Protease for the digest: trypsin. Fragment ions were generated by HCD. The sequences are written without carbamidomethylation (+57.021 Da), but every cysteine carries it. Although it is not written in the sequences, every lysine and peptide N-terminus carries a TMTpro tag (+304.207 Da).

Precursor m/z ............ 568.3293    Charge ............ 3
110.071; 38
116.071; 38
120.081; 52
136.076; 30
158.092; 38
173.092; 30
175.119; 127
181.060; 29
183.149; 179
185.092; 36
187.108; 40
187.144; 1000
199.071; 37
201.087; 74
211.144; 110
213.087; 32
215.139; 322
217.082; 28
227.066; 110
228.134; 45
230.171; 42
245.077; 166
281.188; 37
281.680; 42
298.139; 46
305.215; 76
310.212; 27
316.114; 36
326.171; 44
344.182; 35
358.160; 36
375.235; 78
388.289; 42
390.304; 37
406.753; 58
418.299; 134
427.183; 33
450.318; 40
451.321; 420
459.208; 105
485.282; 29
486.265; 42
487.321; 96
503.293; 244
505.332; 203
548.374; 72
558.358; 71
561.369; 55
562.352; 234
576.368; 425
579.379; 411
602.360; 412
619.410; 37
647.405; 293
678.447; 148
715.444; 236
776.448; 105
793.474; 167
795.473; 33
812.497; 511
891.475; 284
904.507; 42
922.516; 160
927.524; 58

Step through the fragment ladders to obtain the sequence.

The precursor at m/z 568.3293, charge 3+, has a neutral mass of 1701.966 Da.

y series, read from the C-terminus, beginning at water plus a proton (19.018):
y1 175.119: +156.101 = R
y3 375.235: +200.116 = possibly L/I + S, or T + V
y4 503.293: +128.058 = Q
y5 602.360: +99.067 = V
y6 715.444: +113.084 = L/I
y7 812.497: +97.053 = P
y8 927.524: +115.027 = D
Difference between MH+ and the last y ion: 775.45 = an unread stretch

b series, reading in from the N-terminus, initial value a proton (1.007):
b1 418.299: +417.292 = L/I with the terminal +304.21
b2 505.332: +87.033 = S
b3 576.368: +71.036 = A
b4 647.405: +71.037 = A
b5 776.448: +129.043 = E
b6 891.475: +115.027 = D

Reading, N- to C-terminus: LSAAEDPLVQ[gap 200.116]R (unresolved stretches are given as masses). L = Leu or Ile.

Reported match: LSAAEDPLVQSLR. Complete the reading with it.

SL accounts for the 200.116 gap (calc. 200.116).
Peptide mass: 1701.959 Da (calculated).

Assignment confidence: firm
Fragment ions:
812.497	y7
576.368	b3
602.360	y5
647.405	b4
891.475	b6
503.293	y4
715.444	y6
505.332	b2
183.149	int PL-CO
245.077	int ED
418.299	b1
175.119	y1
211.144	int PL
227.066	int ED-H2O
776.448	b5
487.321	b2-H2O
375.235	y3
305.215	cleaved tag
201.087	int AE
548.374	a3
558.358	b3-H2O
927.524	y8
406.753	y7^2
228.134	int VQ
326.171	int DPL
486.265	y4-NH3
158.092	y1-NH3
390.304	a1
619.410	a4
185.092	int DP-CO
316.114	int AED
795.473	y7-NH3
213.087	int DP
173.092	int AE-CO
485.282	y4-H2O
217.082	int ED-CO
310.212	int PLV